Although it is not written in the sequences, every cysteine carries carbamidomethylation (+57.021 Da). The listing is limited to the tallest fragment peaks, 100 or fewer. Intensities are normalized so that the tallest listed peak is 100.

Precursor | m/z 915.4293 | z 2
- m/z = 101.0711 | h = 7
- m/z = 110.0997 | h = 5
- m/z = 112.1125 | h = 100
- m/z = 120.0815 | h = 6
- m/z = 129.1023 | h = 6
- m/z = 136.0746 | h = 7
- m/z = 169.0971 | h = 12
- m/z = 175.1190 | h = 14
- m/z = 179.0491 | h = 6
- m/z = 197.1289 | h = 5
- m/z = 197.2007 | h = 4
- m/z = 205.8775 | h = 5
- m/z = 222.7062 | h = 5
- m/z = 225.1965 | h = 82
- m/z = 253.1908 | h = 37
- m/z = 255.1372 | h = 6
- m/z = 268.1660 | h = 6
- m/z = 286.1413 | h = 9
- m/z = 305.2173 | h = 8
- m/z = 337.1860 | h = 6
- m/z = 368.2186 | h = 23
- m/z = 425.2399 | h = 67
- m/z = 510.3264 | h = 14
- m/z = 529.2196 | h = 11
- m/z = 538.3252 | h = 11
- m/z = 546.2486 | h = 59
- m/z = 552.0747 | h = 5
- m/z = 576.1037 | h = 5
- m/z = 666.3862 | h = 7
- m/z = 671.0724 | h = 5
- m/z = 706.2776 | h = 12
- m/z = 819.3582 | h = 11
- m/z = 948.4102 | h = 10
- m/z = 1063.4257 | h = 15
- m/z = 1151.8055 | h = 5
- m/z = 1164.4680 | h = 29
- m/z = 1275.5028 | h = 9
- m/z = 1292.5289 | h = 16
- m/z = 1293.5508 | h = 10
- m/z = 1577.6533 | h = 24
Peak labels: y1 +R (175.1190) | y4 +PCN (546.2486) | y5 +C (706.2776) | y6 +L (819.3582) | y7 +E (948.4102) | y8 +D (1063.4257) | y9 +T (1164.4680) | y10 +Q (1292.5289) | y13 +DGL (1577.6533) | b2 +[Delta:H(2)C(2)]-IL (253.1908) | b3 +D (368.2186) | b4 +G (425.2399) | b5 +L (538.3252) | b6 +Q (666.3862) | y4-NH3 (529.2196) | y10-NH3 (1275.5028) | a1 (112.1125) | a2 (225.1965) | a5 (510.3264) | LDG internal (286.1413) | imm(Q) (101.0711)
Plausible peptides: {"[Delta:H(2)C(2)]-ILDGLQTDELCPCNR": 0.85, "another sequence or form": 0.15}
Modifications: an acetaldehyde adduct on the N-terminus | Monoisotopic mass: 1828.8448 Da | Precursor mass error: -0.4 ppm | Backbone bonds with an ion: 11 of 14 | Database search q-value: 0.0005 | Protein match: Alkyl hydroperoxide reductase C (H16_A1460, Q0KBM6) | Residues: 161-175 | Organism: Cupriavidus necator

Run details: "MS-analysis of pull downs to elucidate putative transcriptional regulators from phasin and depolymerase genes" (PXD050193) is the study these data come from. The sample was taken from Cupriavidus necator H16. Sample conditions: strain: Re2058/pCB113 (derived from H16); material: promoter pull-down eluate from crude protein extract; medium: mineral salts medium with canola oil and urea; treatment: promoter DNA pull-down. The proteins had been digested by trypsin. Note that the instrument was Q Exactive HF. These are deconvoluted peaks, so an ion of higher charge, the precursor included, can appear at its 1+ m/z.